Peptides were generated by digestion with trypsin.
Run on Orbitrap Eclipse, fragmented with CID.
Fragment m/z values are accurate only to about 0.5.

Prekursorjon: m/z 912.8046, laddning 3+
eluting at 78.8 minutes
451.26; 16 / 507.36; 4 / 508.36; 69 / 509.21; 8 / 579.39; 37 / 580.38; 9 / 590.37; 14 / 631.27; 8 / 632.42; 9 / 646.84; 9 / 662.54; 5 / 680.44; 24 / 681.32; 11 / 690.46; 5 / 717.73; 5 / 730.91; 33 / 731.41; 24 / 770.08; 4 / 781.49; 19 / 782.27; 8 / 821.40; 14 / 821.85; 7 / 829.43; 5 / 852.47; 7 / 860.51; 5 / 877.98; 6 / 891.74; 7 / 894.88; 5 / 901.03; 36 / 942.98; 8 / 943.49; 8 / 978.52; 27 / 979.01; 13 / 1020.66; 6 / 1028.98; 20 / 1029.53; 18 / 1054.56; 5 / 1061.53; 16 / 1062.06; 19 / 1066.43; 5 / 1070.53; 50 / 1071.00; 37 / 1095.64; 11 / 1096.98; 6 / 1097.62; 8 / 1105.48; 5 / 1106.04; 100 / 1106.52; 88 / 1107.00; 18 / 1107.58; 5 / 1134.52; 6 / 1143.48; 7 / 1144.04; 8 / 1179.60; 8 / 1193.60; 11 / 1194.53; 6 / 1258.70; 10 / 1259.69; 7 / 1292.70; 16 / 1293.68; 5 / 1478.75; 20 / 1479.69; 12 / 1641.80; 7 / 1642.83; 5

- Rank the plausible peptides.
    [+304.2071]-NTAC[+57.0215]ADEILSVYGEGATTAGK[+304.2071] | confident

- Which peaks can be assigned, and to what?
  451.26: y1+; 508.36: y2+; 579.39: y3+; 680.44: y4+; 781.49: y5+; 852.47: y6+; 1095.64: y9+; 1258.70: y10+; 1066.43: b7+; 1179.60: b8+; 590.37: b8++; 1292.70: b9+; 646.84: b9++; 690.46: b10++; 1478.75: b11+; 1641.80: b12+; 821.40: b12++; 942.98: b15++; 978.52: b16++; 1028.98: b17++; 1144.04: b20++; 730.91: b11-H2O++; 1070.53: b18-H2O++; 1106.04: b19-H2O++; 1134.52: b20-H2O++; 509.21: y2+ 13C; 580.38: y3+ 13C; 681.32: y4+ 13C; 1259.69: y10+ 13C; 1293.68: b9+ 13C; 1479.69: b11+ 13C; 1642.83: b12+ 13C

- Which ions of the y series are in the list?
  y1, y2, y3, y4, y5, y6, y9 and y10.

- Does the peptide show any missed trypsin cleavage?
  Missed cleavages: none.

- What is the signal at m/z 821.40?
  The peak at m/z 821.40 belongs to b12++, i.e. the first 12 residues (NTACADEILSVY), charge 2+.